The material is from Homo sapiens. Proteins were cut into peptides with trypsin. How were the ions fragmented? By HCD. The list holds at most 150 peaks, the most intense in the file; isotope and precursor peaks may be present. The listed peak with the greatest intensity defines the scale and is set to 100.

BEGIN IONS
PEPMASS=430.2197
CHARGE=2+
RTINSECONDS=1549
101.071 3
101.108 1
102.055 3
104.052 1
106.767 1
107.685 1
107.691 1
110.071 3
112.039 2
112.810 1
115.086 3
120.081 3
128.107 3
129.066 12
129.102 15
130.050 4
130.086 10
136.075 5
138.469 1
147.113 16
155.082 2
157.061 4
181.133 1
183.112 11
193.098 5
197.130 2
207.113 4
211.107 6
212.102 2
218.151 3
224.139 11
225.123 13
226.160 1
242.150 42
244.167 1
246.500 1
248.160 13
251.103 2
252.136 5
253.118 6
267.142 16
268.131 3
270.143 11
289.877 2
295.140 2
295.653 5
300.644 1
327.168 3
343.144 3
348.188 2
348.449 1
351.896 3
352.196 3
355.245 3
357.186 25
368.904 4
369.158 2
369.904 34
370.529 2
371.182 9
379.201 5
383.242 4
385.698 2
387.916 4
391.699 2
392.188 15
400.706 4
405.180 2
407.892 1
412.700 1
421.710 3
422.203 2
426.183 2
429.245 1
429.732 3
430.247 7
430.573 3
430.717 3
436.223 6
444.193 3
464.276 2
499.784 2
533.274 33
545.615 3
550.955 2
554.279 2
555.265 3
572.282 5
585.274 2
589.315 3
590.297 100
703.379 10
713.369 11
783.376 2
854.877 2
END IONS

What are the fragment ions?
- 147.11: y1
- 248.16: y2
- 379.20: y3
- 436.22: y4
- 533.27: y5
- 267.14: y5 2+
- 590.30: y6
- 295.65: y6 2+
- 703.38: y7
- 352.20: y7 2+
- 157.06: b1
- 270.14: b2
- 327.17: b3
- 129.10: y1-H2O
- 130.09: y1-NH3
- 572.28: y6-H2O
- 252.14: b2-H2O
- 253.12: b2-NH3
- 129.07: a1
- 242.15: a2
- 421.71: prec-NH3 2+
- 155.08: internal GP
- 212.10: internal GPG
- 343.14: internal GPGM
- 101.11: Imm-K
- 104.05: Imm-M

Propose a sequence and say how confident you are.
(ac)-NLGPGMTK - confident, 99%